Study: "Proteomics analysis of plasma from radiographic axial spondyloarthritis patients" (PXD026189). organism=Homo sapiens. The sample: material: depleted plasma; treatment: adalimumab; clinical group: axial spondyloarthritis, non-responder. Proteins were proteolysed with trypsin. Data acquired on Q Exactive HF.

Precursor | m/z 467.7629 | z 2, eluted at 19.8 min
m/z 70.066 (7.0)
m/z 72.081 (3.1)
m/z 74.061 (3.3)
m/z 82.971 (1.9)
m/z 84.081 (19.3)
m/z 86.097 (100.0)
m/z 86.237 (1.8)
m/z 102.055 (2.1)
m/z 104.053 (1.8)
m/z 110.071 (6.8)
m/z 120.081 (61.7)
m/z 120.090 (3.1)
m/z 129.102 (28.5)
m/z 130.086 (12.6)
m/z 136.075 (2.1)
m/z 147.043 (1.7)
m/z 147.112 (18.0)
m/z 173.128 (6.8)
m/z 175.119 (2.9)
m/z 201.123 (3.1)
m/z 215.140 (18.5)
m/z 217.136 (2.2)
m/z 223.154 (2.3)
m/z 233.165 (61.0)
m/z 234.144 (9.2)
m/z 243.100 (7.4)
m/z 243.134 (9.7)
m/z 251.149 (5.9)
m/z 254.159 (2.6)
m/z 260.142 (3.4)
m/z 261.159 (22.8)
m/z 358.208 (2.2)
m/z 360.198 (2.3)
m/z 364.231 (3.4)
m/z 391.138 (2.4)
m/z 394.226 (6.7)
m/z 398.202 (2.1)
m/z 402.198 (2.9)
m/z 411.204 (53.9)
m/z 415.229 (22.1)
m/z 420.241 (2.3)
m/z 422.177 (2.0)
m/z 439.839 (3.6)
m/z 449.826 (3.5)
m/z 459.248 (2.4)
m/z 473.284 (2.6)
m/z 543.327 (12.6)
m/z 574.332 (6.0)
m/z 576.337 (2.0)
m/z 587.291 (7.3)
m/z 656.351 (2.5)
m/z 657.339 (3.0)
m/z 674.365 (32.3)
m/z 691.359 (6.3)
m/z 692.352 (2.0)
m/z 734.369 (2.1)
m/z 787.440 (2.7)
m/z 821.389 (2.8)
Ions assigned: {"147.112": "y1", "358.208": "y3", "415.229": "y4", "543.327": "y5", "787.440": "y7", "394.226": "y7^2+", "261.159": "b2", "674.365": "b6", "129.102": "y1-18", "130.086": "y1-17", "398.202": "y4-17", "656.351": "b6-18", "657.339": "b6-17", "233.165": "a2", "459.248": "p-17^2+", "260.142": "int MK", "70.066": "immonium P", "84.081": "immonium K-17", "86.097": "immonium L/I", "104.053": "immonium M", "120.081": "immonium F"}
Peptide: FLMKGPNK
Confidence in the match: 99%
Chemical formula: C43H71N11O10S
Bond coverage: 7 of 7
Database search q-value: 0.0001
Source protein: Complement factor H (CFH, P08603)
Residues: 663-670
Neutral mass: 933.511 Da
Likely co-fragmented peptide: ISC(+57.02)TIANR/2 at m/z 467.74, with y1 175.119, b2 201.123, y3 360.198, y4 473.284, y5 574.332, y7 821.389